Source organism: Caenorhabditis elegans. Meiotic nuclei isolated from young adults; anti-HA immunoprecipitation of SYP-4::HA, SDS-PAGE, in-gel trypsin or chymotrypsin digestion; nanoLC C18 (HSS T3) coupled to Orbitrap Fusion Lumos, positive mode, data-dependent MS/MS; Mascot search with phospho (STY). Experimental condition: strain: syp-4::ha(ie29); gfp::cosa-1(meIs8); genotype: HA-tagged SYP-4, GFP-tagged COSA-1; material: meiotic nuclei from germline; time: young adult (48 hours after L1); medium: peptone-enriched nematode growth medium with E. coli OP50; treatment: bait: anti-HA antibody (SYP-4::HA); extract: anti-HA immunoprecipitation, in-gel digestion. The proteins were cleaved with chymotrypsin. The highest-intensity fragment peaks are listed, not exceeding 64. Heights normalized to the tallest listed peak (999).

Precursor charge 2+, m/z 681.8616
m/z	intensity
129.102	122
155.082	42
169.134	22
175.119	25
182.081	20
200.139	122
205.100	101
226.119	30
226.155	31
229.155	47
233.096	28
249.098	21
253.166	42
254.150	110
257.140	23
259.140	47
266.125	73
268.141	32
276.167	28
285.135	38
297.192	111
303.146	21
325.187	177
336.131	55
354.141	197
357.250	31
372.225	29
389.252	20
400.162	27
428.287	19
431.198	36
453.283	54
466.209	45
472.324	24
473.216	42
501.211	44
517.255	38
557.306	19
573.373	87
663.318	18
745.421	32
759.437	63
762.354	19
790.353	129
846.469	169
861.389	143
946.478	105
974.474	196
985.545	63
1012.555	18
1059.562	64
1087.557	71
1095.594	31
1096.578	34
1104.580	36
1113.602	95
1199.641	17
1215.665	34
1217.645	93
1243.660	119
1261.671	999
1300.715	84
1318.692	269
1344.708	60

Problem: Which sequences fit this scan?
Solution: TMQRSGEAIIRT
Confidence: 99%

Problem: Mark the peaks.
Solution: [(276.167, "y2"), (389.252, "y3"), (573.373, "y5"), (759.437, "y7"), (846.469, "y8"), (1261.671, "y11"), (233.096, "b2"), (517.255, "b4"), (790.353, "b7"), (861.389, "b8"), (431.198, "b8^2"), (974.474, "b9"), (1087.557, "b10"), (1243.660, "b11"), (259.140, "y2-17"), (372.225, "y3-17"), (985.545, "y9-17"), (1113.602, "y10-17"), (557.306, "y10-17^2"), (205.100, "a2"), (762.354, "a7"), (946.478, "a9"), (1059.562, "a10"), (1215.665, "a11")]